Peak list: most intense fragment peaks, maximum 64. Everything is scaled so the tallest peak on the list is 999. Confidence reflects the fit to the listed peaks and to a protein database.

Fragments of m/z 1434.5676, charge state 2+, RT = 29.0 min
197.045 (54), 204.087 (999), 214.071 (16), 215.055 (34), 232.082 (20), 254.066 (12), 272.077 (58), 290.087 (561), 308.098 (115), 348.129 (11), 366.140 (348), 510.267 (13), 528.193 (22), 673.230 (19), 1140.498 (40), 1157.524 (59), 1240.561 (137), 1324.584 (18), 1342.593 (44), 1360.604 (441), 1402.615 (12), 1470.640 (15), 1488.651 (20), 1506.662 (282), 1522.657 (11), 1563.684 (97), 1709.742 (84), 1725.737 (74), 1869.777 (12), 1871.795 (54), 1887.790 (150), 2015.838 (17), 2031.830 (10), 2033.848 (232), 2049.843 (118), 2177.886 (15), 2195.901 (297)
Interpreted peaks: no assignments
Leading candidate: unassigned
Observed mass: 2867.121 Da

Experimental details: Origin (species): Homo sapiens. Conditions of this sample: strain: U2OS expressing HA-RelA; material: HA-RelA immunoprecipitate from cell lysate; genotype: stable HA-RelA expression; extract: TiO2 phosphopeptide enrichment; medium: DMEM with 10% fetal bovine serum. Proteolytic enzyme: trypsin. The fragmentation method was CID, and the measurements were made on Q Exactive HF.